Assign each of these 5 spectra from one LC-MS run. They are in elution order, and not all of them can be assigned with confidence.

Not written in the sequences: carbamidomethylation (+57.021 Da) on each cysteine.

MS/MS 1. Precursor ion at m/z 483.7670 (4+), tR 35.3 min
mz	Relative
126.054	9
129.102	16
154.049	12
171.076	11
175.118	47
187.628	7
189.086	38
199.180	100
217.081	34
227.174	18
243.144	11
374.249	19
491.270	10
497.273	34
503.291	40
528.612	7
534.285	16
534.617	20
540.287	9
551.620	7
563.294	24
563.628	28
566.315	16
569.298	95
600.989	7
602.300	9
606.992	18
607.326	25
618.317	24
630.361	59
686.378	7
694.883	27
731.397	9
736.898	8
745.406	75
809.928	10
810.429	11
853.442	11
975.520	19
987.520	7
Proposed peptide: LLSETEKRPFIDEAKR (near certain)
Modifications: none | Elemental formula: C85H142N24O27 | Matched intensity: 80% | Protein: Transcription factor SOX-2 (SOX2, P48431) | Precursor neutral mass: 1931.039 Da | Order not fixed by the main ion series: P9-F10, A14-K15
Labelled peaks: y1 +R 175.118, y3 +AK 374.249, y3++ 187.628, y4 +E 503.291, y5 +D 618.317, y6 +I 731.397, y8 +PF 975.520, y9++ +R 566.315, y10++ +K 630.361, y11++ +E 694.883, y12++ +T 745.406, y12+++ 497.273, y13++ +E 809.928, y13+++ 540.287, y14++ +S 853.442, y14+++ 569.298, y15+++ +L 606.992, b2 +LL 227.174, y4-H2O++ 243.144, y12-NH3++ 736.898, a2 199.180, int. SE-CO 189.086, int. SE 217.081, y15+++ 13C 607.326, y13++ 13C 810.429

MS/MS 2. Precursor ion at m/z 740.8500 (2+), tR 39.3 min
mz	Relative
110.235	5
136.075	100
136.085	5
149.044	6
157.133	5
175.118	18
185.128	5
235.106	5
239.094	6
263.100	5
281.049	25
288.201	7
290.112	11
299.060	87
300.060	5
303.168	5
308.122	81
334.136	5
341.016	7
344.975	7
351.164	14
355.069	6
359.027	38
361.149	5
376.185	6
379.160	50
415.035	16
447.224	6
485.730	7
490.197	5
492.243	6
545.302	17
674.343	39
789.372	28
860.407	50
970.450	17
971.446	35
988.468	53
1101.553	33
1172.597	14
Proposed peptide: SGYAIQADEEQLR with an M+1 precursor (very likely)
Modifications: none | Elemental formula: C62H98N18O24 | Matched intensity: 70% | Protein: Nucleoporin p54 (NUP54, Q7Z3B4) | Precursor neutral mass: 1479.685 Da (M+1 peak) | Order not fixed by the main ion series: S1-Y3, E10-Q11
Labelled peaks: y1 +R 175.118, y2 +L 288.201, y4 +EQ 545.302, y5 +E 674.343, y6 +D 789.372, y7 +A 860.407, y8 +Q 988.468, y9 +I 1101.553, b3 +SGY 308.122, b4 +A 379.160, b5 +I 492.243, y8-H2O 970.450, y8-NH3 971.446, y8-H2O++ 485.730, b3-H2O 290.112, b4-H2O 361.149, a4 351.164, int. AI-CO 157.133, int. AI 185.128, int. YA 235.106, imm(Y) 136.075

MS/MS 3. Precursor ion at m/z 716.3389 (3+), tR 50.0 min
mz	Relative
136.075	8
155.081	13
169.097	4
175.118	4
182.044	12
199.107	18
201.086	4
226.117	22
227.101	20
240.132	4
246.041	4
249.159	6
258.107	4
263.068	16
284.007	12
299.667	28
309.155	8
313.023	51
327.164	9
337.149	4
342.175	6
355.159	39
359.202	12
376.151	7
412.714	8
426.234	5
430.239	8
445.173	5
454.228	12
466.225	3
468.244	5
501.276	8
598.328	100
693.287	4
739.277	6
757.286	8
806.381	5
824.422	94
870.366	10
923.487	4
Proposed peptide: DM(+15.99)ISMYLPGAEVPEPAAPSR (near certain)
Modifications: oxidation on M2 | Elemental formula: C93H147N23O31S2 | Matched intensity: 81% | Protein: Transcription factor SOX-2 (SOX2, P48431) | Precursor neutral mass: 2145.995 Da | Order not fixed by the main ion series: D1-M2, S4-Y6, P8-E11, P13-E14, P18-S19
Labelled peaks: y1 +R 175.118, y3 +PS 359.202, y4 +A 430.239, y5 +A 501.276, y6 +P 598.328, y6++ 299.667, y8 +PE 824.422, y8++ 412.714, y9 +V 923.487, b2 +DM(+15.99) 263.068, b3 +I 376.151, b6 +SMY 757.286, b7 +L 870.366, y3-NH3 342.175, b4-H2O 445.173, b6-CH4SO 693.287, b6-H2O 739.277, int. PG 155.081, int. PA 169.097, int. PE-CO 199.107, int. AE 201.086, int. PGA 226.117, int. PE 227.101, int. PAA 240.132, int. GAE 258.107, int. AAPS 327.164, int. PGAE 355.159, int. PGAEV 454.228, int. PEPAA 466.225, imm(Y) 136.075

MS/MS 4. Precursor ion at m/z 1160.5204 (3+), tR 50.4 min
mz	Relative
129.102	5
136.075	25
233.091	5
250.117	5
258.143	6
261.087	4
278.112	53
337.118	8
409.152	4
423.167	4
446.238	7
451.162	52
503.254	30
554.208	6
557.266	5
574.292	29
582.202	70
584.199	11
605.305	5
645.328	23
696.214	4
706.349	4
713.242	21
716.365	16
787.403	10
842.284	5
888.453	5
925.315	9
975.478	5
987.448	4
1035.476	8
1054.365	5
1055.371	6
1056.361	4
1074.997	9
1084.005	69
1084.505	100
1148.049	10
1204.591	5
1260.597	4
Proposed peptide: (+42.01)-MYNMMETELKPPGPQQTSGGGGGNSTAAAAGGNQK (near certain)
Modifications: acetylation on the N-terminus | Elemental formula: C142H227N43O53S3 | Matched intensity: 95% | Protein: Transcription factor SOX-2 (SOX2, P48431) | Precursor neutral mass: 3478.539 Da | Order not fixed by the main ion series: M1-Y2, T7-E8, P12-G20, G21-N24, G32-K35
Labelled peaks: y4 446.238, y5 +G 503.254, y6 +A 574.292, y7 +A 645.328, y8 +A 716.365, y9 +A 787.403, y10 +T 888.453, y11 +S 975.478, y15 1260.597, y24++ 1035.476, y25++ +P 1084.005, y26++ +K 1148.049, y27++ +L 1204.591, b2 +(+42.01)-MY 337.118, b3 +N 451.162, b4 +M 582.202, b5 +M 713.242, b6 +E 842.284, y1-H2O 129.102, y2-NH3 258.143, y6-NH3 557.266, y25-H2O++ 1074.997, b5-NH3 696.214, b7-H2O 925.315, b8-H2O 1054.365, a3 423.167, a4 554.208, int. YN-CO 250.117, int. ME 261.087, int. YN 278.112, int. YNM 409.152, int. PPGPQQ 605.305, imm(Y) 136.075, y25++ 13C 1084.505

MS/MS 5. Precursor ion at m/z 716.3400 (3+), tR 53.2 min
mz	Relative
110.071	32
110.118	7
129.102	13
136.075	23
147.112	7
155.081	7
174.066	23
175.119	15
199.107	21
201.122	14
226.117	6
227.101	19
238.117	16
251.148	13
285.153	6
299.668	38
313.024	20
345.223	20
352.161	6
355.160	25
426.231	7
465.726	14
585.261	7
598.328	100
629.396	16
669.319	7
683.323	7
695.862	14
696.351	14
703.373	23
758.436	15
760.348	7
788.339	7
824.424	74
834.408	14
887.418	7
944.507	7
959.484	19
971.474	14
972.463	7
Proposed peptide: DMISM(+15.99)YLPGAEVPEPAAPSR (long shot); alternatively DM(+15.99)ISMYLPGAEVPEPAAPSR (long shot)
Precursor neutral mass: 2145.998 Da
Labelled peaks, assuming the first: y1 +R 175.119, y6 598.328, y6++ 299.668, y8 +PE 824.424, y14++ 695.862, int. PGA 226.117, int. PGAE 355.160, imm(Y) 136.075

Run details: Sample from Homo sapiens. enzyme=trypsin. How were the ions fragmented? By HCD.